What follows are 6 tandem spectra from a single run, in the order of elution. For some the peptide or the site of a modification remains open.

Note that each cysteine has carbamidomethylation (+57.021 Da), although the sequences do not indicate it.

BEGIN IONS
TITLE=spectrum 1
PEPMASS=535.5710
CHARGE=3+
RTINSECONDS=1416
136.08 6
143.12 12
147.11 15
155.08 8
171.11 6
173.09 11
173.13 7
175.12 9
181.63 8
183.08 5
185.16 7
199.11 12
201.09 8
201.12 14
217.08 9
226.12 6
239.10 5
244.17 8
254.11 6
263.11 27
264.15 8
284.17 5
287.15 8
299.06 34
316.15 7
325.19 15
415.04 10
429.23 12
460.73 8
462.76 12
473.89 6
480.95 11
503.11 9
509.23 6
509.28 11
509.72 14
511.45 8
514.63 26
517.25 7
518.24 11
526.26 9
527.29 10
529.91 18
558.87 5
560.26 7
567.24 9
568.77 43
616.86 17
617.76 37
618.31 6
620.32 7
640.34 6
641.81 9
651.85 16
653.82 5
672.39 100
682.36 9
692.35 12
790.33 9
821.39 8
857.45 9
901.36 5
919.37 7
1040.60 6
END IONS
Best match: EAAVTDVENS(ph)PQHK (95%)
Annotated peaks: 147.11 [y1]; 173.09 [a2]; 183.08 [b2-H2O]; 201.09 [b2]; 254.11 [b3-H2O]; 284.17 [y2]; 316.15 [internal VTD]; 460.73 [y8-H3PO4^2]; 509.28 [y4]; 509.72 [y8^2]; 518.24 [y9-H3PO4^2]; 567.24 [y9^2]; 568.77 [y10-H3PO4^2]; 617.76 [y10^2]; 618.31 [y11-H3PO4^2]; 653.82 [y12-H3PO4^2]; 692.35 [y6-H3PO4]; 790.33 [y6]; 821.39 [y7-H3PO4]; 901.36 [y7-H2O]; 919.37 [y7]

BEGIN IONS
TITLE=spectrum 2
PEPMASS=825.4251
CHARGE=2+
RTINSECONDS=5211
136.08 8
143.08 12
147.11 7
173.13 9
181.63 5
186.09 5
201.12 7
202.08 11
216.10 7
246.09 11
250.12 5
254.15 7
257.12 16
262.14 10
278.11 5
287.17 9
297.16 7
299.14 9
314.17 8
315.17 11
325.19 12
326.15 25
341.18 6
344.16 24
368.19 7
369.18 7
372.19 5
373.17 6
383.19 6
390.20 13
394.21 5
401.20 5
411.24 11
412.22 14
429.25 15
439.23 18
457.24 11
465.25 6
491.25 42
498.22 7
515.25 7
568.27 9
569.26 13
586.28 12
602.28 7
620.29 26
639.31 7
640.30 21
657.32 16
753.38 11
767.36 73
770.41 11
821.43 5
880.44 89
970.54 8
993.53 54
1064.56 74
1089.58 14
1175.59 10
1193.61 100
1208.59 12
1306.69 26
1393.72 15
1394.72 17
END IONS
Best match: AANSLEALIFETQDK (75%)
Annotated peaks: 143.08 [b2]; 147.11 [y1]; 173.13 [internal SL-CO]; 186.09 [internal AN]; 201.12 [internal SL]; 202.08 [internal NS]; 257.12 [b3]; 262.14 [y2]; 297.16 [internal NSL-H2O]; 314.17 [internal LEA]; 315.17 [internal NSL]; 326.15 [b4-H2O]; 344.16 [b4]; 372.19 [y3-H2O]; 373.17 [y3-NH3]; 390.20 [y3]; 401.20 [internal SLEA]; 429.25 [a5]; 439.23 [b5-H2O]; 457.24 [b5]; 491.25 [y4]; 568.27 [b6-H2O]; 569.26 [b6-NH3]; 586.28 [b6]; 602.28 [y5-H2O]; 620.29 [y5]; 639.31 [b7-H2O]; 640.30 [b7-NH3]; 657.32 [b7]; 753.38 [b8-NH3]; 767.36 [y6]; 770.41 [b8]; 880.44 [y7]; 993.53 [y8]; 1064.56 [y9]; 1175.59 [y10-H2O]; 1193.61 [y10]; 1306.69 [y11]; 1393.72 [y12]; 1394.72 [y12 13C]

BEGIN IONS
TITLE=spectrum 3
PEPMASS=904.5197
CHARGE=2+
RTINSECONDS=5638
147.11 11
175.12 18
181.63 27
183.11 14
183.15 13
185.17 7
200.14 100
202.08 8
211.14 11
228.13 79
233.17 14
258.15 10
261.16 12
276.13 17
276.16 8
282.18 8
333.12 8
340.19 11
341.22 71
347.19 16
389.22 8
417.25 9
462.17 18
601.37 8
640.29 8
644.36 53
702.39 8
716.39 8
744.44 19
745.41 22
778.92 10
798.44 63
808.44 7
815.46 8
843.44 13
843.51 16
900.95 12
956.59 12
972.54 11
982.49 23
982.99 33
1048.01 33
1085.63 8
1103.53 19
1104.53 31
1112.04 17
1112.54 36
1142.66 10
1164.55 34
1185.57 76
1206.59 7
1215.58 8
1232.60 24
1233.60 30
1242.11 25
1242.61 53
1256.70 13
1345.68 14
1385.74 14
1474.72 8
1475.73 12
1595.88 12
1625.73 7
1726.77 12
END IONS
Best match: IVPLENGEIVVSLVNGR (90%)
Annotated peaks: 175.12 [y1]; 185.17 [a2]; 744.44 [y7]; 798.44 [y15^2]; 843.51 [y8]; 956.59 [y9]; 1085.63 [y10]; 1142.66 [y11]; 1256.70 [y12]; 1385.74 [y13]; 1595.88 [y15]

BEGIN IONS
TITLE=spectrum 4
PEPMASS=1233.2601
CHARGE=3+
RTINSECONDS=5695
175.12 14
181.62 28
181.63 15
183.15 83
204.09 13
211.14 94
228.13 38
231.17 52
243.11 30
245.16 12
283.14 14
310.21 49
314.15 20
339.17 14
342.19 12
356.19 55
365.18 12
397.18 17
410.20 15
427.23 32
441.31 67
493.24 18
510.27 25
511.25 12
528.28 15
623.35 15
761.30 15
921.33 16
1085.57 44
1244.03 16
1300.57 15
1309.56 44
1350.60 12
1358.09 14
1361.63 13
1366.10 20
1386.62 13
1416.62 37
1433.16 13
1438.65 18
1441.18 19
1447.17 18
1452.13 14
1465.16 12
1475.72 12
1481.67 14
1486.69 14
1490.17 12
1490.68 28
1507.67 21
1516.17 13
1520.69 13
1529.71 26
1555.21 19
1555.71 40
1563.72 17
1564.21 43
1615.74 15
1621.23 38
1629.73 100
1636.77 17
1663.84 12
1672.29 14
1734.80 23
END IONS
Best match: LNQATISSNRPGLFYGQCSEICGSNHSFMPIVL (90%)
Annotated peaks: 228.13 [b2]; 231.17 [y2]; 310.21 [internal PIV]; 314.15 [internal NQA]; 339.17 [b3-NH3]; 342.19 [internal MPI]; 356.19 [b3]; 410.20 [b4-NH3]; 427.23 [b4]; 441.31 [y4]; 510.27 [b5-H2O]; 511.25 [b5-NH3]; 528.28 [b5]; 623.35 [b6-H2O]; 1085.57 [b10]; 1361.63 [y12]; 1433.16 [y25-H2O^2]; 1481.67 [b27-NH3^2]; 1490.17 [b27^2]; 1490.68 [b27^2 13C]; 1520.69 [y27-NH3^2]; 1555.21 [b28-NH3^2]; 1555.71 [b28-NH3^2 13C]; 1563.72 [b28^2]; 1564.21 [b28^2 13C]

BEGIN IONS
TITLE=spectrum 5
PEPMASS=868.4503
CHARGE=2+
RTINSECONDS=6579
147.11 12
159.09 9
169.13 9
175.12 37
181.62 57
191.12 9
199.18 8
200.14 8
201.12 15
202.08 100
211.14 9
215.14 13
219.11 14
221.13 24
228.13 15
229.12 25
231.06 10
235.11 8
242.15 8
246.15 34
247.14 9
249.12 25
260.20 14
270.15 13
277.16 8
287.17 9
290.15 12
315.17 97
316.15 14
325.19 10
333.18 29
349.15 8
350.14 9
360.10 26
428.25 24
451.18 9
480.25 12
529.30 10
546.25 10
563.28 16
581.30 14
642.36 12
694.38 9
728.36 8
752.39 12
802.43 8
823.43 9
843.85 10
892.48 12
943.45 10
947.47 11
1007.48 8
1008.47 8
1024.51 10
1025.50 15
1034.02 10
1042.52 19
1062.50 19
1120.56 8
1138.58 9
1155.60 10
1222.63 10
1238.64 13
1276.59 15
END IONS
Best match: SNLLTQDNGVLTFSNL (99%)
Annotated peaks: 202.08 [b2]; 215.14 [internal LT]; 221.13 [internal TF-CO]; 228.13 [y2-H2O]; 229.12 [y2-NH3]; 235.11 [internal FS]; 246.15 [y2]; 249.12 [internal TF]; 287.17 [a3]; 315.17 [b3]; 316.15 [y3-NH3]; 333.18 [y3]; 349.15 [internal FSN]; 428.25 [b4]; 480.25 [y4]; 529.30 [b5]; 563.28 [y5-H2O]; 581.30 [y5]; 694.38 [y6]; 943.45 [b9]; 1024.51 [b10-H2O]; 1025.50 [b10-NH3]; 1042.52 [b10]; 1138.58 [b11-NH3]; 1155.60 [b11]; 1238.64 [b12-H2O]

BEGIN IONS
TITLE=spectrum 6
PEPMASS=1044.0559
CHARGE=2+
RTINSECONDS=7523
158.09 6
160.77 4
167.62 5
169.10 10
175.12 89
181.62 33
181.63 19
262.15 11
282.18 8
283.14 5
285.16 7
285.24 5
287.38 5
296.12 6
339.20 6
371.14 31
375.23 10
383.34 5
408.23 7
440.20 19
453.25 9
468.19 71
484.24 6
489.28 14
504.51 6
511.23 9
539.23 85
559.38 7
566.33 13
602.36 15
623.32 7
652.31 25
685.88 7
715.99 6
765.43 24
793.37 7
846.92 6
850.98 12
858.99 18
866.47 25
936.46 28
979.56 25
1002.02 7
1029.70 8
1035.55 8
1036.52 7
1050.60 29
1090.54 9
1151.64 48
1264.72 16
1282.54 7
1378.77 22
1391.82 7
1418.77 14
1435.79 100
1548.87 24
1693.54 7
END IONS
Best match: CLN(-nh3)PALGNLTALTYLNLSR (75%)
Annotated peaks: 158.09 [y1-NH3]; 169.10 [internal PA]; 175.12 [y1]; 262.15 [y2]; 282.18 [internal PAL]; 285.16 [internal LGN]; 339.20 [internal PALG]; 371.14 [b3]; 375.23 [y3]; 440.20 [a4]; 453.25 [internal PALGN]; 468.19 [b4]; 489.28 [y4]; 511.23 [a5]; 539.23 [b5]; 566.33 [internal PALGNL]; 602.36 [y5]; 652.31 [b6]; 765.43 [y6]; 858.99 [y16^2]; 866.47 [y7]; 936.46 [b9]; 979.56 [y8]; 1035.55 [precursor-NH3^2]; 1050.60 [y9]; 1090.54 [b11-H2O]; 1151.64 [y10]; 1264.72 [y11]; 1378.77 [y12]; 1418.77 [y13-NH3]; 1435.79 [y13]; 1548.87 [y14]

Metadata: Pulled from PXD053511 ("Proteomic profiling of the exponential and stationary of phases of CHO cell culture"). The biological material was derived from Cricetulus griseus. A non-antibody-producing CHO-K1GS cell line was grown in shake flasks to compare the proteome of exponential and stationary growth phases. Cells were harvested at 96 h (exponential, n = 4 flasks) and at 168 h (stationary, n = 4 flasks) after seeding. Digestion: trypsin. Recorded with HCD fragmentation (instrument: Orbitrap Eclipse).